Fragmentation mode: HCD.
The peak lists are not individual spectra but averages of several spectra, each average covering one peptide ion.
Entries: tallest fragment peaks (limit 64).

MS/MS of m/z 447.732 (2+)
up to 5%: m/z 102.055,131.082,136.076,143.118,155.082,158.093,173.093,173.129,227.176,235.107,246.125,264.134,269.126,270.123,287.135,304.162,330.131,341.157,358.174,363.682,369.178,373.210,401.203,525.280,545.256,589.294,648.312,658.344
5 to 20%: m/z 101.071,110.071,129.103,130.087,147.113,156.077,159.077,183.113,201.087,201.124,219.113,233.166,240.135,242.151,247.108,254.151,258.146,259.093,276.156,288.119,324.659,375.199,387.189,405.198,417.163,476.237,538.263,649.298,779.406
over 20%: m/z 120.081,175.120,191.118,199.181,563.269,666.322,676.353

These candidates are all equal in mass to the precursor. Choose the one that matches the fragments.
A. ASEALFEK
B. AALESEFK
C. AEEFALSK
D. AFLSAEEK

Candidate D: AFLSAEEK.

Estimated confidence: 99%
Annotated peaks: 102.055 is immonium E | 120.081 is immonium F | 129.103 is y_1-H2O | 130.087 is y_1-NH3 | 131.082 is int SA-CO | 147.113 is y_1 | 159.077 is int SA | 173.093 is int AE-CO | 173.129 is int LS-CO | 183.113 is int LS-H2O | 191.118 is a_2 | 201.087 is int AE | 201.124 is int LS | 219.113 is b_2 | 258.146 is y_2-H2O | 259.093 is int EE | 276.156 is y_2 | 288.119 is int SAE | 330.131 is int AEE | 387.189 is y_3-H2O | 401.203 is int LSAE | 405.198 is y_3 | 417.163 is int SAEE | 476.237 is y_4 | 545.256 is y_5-H2O | 563.269 is y_5 | 658.344 is y_6-H2O | 676.353 is y_6